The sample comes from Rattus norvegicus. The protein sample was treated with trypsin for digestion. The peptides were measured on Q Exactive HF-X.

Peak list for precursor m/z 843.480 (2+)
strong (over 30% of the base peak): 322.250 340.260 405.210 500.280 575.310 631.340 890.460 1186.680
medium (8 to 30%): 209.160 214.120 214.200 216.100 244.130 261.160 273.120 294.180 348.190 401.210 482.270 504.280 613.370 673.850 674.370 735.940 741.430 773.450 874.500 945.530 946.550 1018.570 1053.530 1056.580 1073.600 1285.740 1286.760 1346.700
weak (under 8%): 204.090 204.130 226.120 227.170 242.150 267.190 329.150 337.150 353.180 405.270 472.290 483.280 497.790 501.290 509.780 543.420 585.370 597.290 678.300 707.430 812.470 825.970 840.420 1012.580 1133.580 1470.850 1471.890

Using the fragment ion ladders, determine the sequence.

Precursor m/z = 843.480, charge = 2+, neutral mass = 1684.945 Da.

y ions, from the C-terminus, starting at water plus a proton (19.018):
y? 261.160: +242.142 = possibly E + L/I, or K + N (order not shown)
y? 348.190: +87.030 = S
y? 405.210: +57.020 = G
y? 504.280: +99.070 = V
y? 575.310: +71.030 = A
y? 674.370: +99.060 = V
y? 773.450: +99.080 = V
y? 874.500: +101.050 = T
y? 945.530: +71.030 = A
y? 1073.600: +128.070 = Q
y? 1186.680: +113.080 = L/I
y? 1285.740: +99.060 = V
y? 1470.850: +185.110 = possibly G + K (order not shown)
Subtracting the last y ion from MH+: 215.10 = possibly N + T, or Q + S (order not shown)

Stepping through the b ions from the N-terminus, beginning from a proton (1.007):
b2 216.100: +215.093 = possibly N + T, or Q + S (order not shown)
b3 273.120: +57.020 = G
b4 401.210: +128.090 = K
b5 500.280: +99.070 = V
b6 613.370: +113.090 = L/I
b7 741.430: +128.060 = Q
b8 812.470: +71.040 = A
b10 1012.580: +200.110 = possibly L/I + S, or T + V (order not shown)

These steps get as far as [215.093]GKVLQATVVAVGS[242.142], leaving the gaps open. Read L as L or I.

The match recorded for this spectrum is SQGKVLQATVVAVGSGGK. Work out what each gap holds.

215.093 = SQ (calculated 215.091)
242.142 = GGK (calculated 242.138)
The whole peptide comes to 1684.947 Da, against 1684.945 measured.

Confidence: 99%
Peaks accounted for:
- 261.160: y3
- 348.190: y4
- 405.210: y5
- 504.280: y6
- 575.310: y7
- 674.370: y8
- 773.450: y9
- 874.500: y10
- 945.530: y11
- 1073.600: y12
- 1186.680: y13
- 1285.740: y14
- 707.430: y15++
- 1470.850: y16
- 735.940: y16++
- 216.100: b2
- 273.120: b3
- 401.210: b4
- 500.280: b5
- 613.370: b6
- 741.430: b7
- 812.470: b8
- 1012.580: b10
- 244.130: y3-NH3
- 1056.580: y12-NH3
- 482.270: b5-H2O
- 497.790: b10-H2O++
- 472.290: a5
- 585.370: a6
- 242.150: internal LQ